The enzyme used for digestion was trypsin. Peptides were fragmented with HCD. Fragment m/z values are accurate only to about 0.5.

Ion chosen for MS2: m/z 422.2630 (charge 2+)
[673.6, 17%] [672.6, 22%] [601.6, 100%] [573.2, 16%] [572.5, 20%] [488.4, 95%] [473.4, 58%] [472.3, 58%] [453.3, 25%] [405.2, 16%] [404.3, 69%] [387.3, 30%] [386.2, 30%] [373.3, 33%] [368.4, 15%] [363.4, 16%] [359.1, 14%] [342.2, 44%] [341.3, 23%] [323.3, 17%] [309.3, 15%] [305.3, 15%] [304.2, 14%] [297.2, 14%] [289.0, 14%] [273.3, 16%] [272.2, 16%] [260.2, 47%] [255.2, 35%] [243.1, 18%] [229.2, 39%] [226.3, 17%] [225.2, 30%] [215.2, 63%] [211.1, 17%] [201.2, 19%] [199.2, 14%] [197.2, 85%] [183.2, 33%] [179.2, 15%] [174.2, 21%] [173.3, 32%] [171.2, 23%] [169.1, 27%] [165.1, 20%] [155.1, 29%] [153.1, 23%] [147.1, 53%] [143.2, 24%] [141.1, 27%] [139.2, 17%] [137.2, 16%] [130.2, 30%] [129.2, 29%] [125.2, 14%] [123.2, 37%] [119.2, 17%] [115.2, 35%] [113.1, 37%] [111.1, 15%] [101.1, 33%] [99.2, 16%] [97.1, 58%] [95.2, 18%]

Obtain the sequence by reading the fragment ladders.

Precursor m/z 422.2630, charge 2+, neutral mass 842.511 Da.

y ions, from the C-terminus, starting at water plus a proton (19.018):
y1 147.1: +128.1 = K/Q
y2 260.2: +113.1 = L/I
y3 373.3: +113.1 = L/I
y4 488.4: +115.1 = D
y5 601.6: +113.2 = L/I
Difference between MH+ and the last y ion: 241.9 = tentatively E + L/I, or K/Q + N, order unknown

Sequence with mass gaps: <241.9>LDLL(K/Q). Mass does not tell L from I, so L stands for either.

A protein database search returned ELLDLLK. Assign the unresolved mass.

241.9: EL, 242.127 by calculation
Peptide mass: 842.511 Da (calculated).

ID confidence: 0.90
Also possible: ELLDILK (confidence 0.05)
Peak annotations under the best match: y1-H2O 129.2, y1 147.1, a2 215.2, b2-H2O 225.2, b2 243.1, y2 260.2, y3 373.3, b4-H2O 453.3, y4 488.4, y5 601.6